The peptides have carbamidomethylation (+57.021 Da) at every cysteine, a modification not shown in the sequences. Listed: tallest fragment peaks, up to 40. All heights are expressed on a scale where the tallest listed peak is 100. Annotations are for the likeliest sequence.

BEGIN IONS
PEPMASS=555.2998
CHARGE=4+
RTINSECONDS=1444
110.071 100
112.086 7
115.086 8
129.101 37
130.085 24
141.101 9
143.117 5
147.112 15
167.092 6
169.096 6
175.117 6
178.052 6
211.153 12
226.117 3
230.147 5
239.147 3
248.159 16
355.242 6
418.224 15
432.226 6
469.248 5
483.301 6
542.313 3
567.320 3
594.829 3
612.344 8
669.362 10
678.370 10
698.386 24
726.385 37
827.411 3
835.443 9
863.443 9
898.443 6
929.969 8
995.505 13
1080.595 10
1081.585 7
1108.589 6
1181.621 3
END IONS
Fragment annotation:
147.112 → y1 +K
248.159 → y2 +T
678.370 → y13(2+)
355.242 → b3 +RVV
483.301 → b4 +Q
612.344 → b5 +E
669.362 → b6 +G
726.385 → b7 +G
863.443 → b8 +H
432.226 → b8(2+)
835.443 → b16(2+)
129.101 → y1-18
130.085 → y1-17
230.147 → y2-18
239.147 → b2-17
698.386 → a7
141.101 → internal PA-28
169.096 → internal PA
226.117 → internal PQ
469.248 → internal PASGR
110.071 → imm H
112.086 → imm R-17
Interpretation: RVVQEGGHPASGRPQLMGITK
Match confidence: 90%
PTMs: none | Molecular formula: C94H160N32O28S | Calculated mass: 2217.1801 Da | Intensity explained: 75% | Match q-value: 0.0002 | Organism: Streptomyces coelicolor | Measured neutral mass: 2217.170 Da

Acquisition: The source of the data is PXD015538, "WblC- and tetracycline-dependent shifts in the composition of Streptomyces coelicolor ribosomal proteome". The sample material stems from Streptomyces coelicolor A3(2). Sample conditions: strain: A3(2); material: 70S ribosome fraction; genotype: wild type; treatment: untreated. Digested with trypsin. Tandem mass spectra were obtained on Q Exactive by means of HCD fragmentation.